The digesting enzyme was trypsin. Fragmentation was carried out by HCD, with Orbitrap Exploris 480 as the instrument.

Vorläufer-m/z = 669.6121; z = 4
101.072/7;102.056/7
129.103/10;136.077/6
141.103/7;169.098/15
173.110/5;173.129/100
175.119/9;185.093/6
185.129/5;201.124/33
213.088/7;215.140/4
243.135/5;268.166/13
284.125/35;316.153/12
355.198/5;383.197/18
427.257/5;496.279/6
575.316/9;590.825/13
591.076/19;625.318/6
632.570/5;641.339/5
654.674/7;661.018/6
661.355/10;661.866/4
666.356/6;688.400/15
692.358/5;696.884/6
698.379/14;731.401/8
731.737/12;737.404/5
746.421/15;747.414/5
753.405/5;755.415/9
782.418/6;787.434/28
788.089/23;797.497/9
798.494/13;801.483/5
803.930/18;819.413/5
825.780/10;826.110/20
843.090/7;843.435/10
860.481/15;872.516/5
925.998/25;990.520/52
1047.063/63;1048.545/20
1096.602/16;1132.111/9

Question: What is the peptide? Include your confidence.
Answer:
#1 SIDPAVLEMIDVAKERGVITTFDR	very high, 99%

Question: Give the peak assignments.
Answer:
175.119,y1
661.355,y11^2
696.884,y12^2
746.421,y13^2
803.930,y14^2
860.481,y15^2
925.998,y16^2
990.520,y17^2
1047.063,y18^2
698.379,y18^3
1096.602,y19^2
731.401,y19^3
1132.111,y20^2
787.434,y21^3
590.825,y21^4
825.780,y22^3
201.124,b2
316.153,b3
737.404,y13-H2O^2
173.129,a2
141.103,int. PA-CO
169.098,int. PA
185.093,int. DP-CO
213.088,int. DP
215.140,int. IT
243.135,int. LE
268.166,int. PAV
284.125,int. DPA
383.197,int. DPAV
641.339,int. PAVLEM
102.056,imm(E)
591.076,y21^4 M+1
731.737,y19^3 M+1
826.110,y22^3 M+1